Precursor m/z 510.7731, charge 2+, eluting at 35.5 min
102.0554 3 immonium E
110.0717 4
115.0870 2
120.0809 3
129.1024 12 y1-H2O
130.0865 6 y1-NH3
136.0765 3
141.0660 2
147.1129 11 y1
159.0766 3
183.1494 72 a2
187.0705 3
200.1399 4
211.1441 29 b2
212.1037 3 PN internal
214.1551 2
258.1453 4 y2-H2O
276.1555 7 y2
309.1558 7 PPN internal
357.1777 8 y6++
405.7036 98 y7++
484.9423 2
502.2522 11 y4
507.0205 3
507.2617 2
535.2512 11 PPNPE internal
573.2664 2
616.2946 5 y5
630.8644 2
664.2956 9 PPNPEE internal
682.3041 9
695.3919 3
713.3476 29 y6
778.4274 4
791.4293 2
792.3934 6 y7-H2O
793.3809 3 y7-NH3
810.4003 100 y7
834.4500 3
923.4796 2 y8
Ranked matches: {"PLPPNPEEK": "99%"}
Modified residues: none | Theoretical neutral mass: 1019.5288 Da | Explained intensity: 89% | Backbone bonds with an ion: 7 of 8 | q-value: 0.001 | Neutral mass: 1019.532 Da | Order not fixed by the main ion series: P6-E7

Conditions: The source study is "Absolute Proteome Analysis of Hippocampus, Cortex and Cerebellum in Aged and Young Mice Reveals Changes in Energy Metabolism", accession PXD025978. This one is from Mus musculus. Sample details: strain: C57BL/10J; extract: SDS lysate, MED FASP LysC and trypsin digest. Digested with trypsin. Run on Q Exactive HF, fragmented with HCD.